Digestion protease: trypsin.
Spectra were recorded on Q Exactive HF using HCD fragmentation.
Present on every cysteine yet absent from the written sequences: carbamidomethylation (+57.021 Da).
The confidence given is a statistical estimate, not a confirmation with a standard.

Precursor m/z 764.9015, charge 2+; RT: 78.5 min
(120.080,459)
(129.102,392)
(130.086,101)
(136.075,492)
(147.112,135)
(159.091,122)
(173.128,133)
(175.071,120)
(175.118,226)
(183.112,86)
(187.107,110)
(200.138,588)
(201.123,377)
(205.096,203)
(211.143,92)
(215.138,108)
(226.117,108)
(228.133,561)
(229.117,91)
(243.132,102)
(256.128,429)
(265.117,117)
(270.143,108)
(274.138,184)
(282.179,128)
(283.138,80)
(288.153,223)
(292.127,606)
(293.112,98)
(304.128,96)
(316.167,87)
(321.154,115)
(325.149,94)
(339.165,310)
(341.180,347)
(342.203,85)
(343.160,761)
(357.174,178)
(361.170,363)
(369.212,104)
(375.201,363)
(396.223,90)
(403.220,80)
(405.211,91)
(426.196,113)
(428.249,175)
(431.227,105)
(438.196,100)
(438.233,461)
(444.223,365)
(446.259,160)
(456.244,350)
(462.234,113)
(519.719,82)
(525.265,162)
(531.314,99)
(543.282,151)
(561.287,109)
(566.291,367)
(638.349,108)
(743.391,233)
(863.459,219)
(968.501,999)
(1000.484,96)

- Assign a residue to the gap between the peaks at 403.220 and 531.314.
  The distance between the peaks is 128.094, which fits the residue mass of lysine (K), 128.095.

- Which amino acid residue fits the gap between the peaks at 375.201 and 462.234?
  A difference of 87.033 is observed; it matches serine (S), residue mass 87.032.

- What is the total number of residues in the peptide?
  The peptide is 15 residues long.

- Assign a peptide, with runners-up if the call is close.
  NLFSVPGAPDKPTVS (prob. 99%)

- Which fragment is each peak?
  968.50 (y(10)), 200.14 (a(2)), 228.13 (b(2)), 438.23 (internal-PDKP), 120.08 (F immonium), 566.29 (internal-PGAPDK), 444.22 (b(4)-H2O), 375.20 (b(3)), 341.18 (internal-PDK), 743.39 (y(7)), 288.15 (y(3)-H2O), 462.23 (b(4)), 187.11 (y(2)-H2O), 638.35 (internal-PDKPTV), 226.12 (internal-PGA), 431.23 (internal-FSVP), 438.20 (internal-PGAPD), 531.31 (y(5)), 403.22 (y(4))

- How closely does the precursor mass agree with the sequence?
  We calculate m/z 764.9039, so the error is -3.2 ppm.

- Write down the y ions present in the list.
  y4, y5, y7 and y10.

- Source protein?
  Titin (Ttn, A2ASS6), residues 18101 to 18115.

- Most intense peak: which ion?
  m/z 968.501 is assigned as y(10), that is, the last 10 residues (PGAPDKPTVS), charge 1+.